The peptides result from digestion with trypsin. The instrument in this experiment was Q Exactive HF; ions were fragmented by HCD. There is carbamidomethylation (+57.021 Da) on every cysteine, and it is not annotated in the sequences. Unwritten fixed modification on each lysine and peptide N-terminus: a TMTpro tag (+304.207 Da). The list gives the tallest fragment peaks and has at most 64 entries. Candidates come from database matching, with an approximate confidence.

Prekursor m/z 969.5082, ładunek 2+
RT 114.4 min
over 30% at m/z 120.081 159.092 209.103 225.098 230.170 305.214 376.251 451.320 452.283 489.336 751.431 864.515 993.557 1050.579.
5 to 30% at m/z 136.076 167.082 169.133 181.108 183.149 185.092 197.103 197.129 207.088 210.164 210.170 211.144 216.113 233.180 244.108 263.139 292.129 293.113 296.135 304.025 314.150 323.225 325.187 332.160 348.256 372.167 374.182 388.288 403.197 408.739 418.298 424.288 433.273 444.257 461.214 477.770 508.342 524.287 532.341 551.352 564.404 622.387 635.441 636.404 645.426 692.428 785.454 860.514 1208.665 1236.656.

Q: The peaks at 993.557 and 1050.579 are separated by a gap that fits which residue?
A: The match is glycine (G): gap 57.022, residue mass 57.021.

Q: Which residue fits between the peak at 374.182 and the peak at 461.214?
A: For a gap of 87.032, the match is serine (S), with residue mass 87.032.

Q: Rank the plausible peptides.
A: AIFDLEGWQISHAF (almost certain)

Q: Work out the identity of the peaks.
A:
120.081 → immonium F
159.092 → immonium W
296.135 → int SHA
305.214 → tag ion
348.256 → a1
372.167 → int GWQ
374.182 → y3
376.251 → b1
461.214 → y4
489.336 → b2
636.404 → b3
751.431 → b4
864.515 → b5
993.557 → b6
1050.579 → b7
1208.665 → a8
1236.656 → b8